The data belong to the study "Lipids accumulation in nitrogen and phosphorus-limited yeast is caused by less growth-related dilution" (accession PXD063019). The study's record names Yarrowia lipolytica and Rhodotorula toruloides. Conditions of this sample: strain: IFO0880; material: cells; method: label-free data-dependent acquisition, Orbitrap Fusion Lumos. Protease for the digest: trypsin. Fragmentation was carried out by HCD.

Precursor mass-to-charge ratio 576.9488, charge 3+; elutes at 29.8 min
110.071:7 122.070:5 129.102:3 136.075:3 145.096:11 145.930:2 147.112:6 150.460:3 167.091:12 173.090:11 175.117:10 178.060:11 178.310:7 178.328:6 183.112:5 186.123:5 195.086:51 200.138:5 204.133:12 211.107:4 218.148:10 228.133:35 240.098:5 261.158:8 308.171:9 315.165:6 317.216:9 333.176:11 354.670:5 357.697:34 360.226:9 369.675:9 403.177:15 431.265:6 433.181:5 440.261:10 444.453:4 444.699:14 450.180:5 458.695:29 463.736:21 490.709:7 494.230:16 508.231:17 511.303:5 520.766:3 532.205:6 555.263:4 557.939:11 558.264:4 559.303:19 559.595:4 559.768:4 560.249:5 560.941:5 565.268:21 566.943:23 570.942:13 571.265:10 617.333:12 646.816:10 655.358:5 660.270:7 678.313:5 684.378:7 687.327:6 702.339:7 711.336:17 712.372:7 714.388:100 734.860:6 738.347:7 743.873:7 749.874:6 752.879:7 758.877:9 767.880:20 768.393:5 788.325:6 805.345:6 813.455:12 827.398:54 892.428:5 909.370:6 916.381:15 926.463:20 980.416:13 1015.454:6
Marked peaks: [(175.117, "y1"), (617.333, "y6"), (714.388, "y7"), (357.697, "y7^2+"), (813.455, "y8"), (711.336, "y13^2+"), (767.880, "y14^2+"), (557.939, "y15^3+"), (195.086, "b2"), (308.171, "b3"), (532.205, "b5"), (660.270, "b6"), (788.325, "b7"), (916.381, "b8"), (458.695, "b8^2+"), (1015.454, "b9"), (508.231, "b9^2+"), (702.339, "y13-H2O^2+"), (758.877, "y14-H2O^2+"), (827.398, "y15-H2O^2+"), (450.180, "b8-NH3^2+"), (167.091, "a2"), (570.942, "precursor-H2O^3+"), (571.265, "precursor-NH3^3+"), (200.138, "internal-QV-CO"), (228.133, "internal-QV"), (315.165, "internal-QSV"), (110.071, "immonium H")]
Candidate: GHLEAQQQVPGAQSVR plus an aluminium ion in place of three protons (+23.958 Da), site not determined
Confidence: 90%